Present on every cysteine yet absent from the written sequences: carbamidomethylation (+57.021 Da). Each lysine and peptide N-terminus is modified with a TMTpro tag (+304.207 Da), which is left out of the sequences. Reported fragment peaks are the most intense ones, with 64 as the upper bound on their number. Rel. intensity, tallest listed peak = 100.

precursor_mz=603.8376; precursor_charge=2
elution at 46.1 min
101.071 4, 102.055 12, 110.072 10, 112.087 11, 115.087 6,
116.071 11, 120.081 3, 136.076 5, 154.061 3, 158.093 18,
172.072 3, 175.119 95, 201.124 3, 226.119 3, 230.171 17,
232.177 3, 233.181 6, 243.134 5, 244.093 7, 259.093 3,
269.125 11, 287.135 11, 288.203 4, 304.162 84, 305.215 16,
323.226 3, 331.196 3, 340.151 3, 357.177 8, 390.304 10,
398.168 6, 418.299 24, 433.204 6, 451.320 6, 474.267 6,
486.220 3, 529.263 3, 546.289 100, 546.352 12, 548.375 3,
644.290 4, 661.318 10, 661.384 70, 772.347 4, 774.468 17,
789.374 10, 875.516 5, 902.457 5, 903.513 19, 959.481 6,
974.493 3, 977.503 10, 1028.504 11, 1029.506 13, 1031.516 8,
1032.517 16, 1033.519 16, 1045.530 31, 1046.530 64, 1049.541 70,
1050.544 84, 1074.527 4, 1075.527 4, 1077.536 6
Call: LQDLEER - medium or LQDIEER - very low
The I/L forms fit the peaks equally well.
Precursor neutral mass: 1205.661 Da
Interpreted peaks for the leading candidate:
y1	175.119
y2	304.162
y3	433.204
y4	546.289
y5	661.318
y6	789.374
b1	418.299
b2	546.352
b3	661.384
b4	774.468
b5	903.513
y1-NH3	158.093
y2-NH3	287.135
y4-NH3	529.263
y5-NH3	644.290
y6-NH3	772.347
a1	390.304
a5	875.516
internal LE	243.134
internal QD	244.093
internal EE	259.093
internal QDL	357.177
internal QDLE	486.220
Imm-Q	101.071
Imm-E	102.055
Imm-R-NH3	112.087
whole tag	305.215

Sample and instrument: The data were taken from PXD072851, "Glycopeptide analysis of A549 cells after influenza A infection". Cells lysed in strong lysis buffer, trypsin digestion, TMT labelling, glycopeptide enrichment with phenylboronic acid beads (glyco proteome), off-line pre-fractionation, nano-LC-MS/MS on Orbitrap (Q Exactive Plus / Exploris 480). Conditions of this sample: organism: Homo sapiens; influenza A virus; strain: A549; material: cells; fraction: F14. Peptides were generated by digestion with trypsin. Fragment ions were generated by HCD.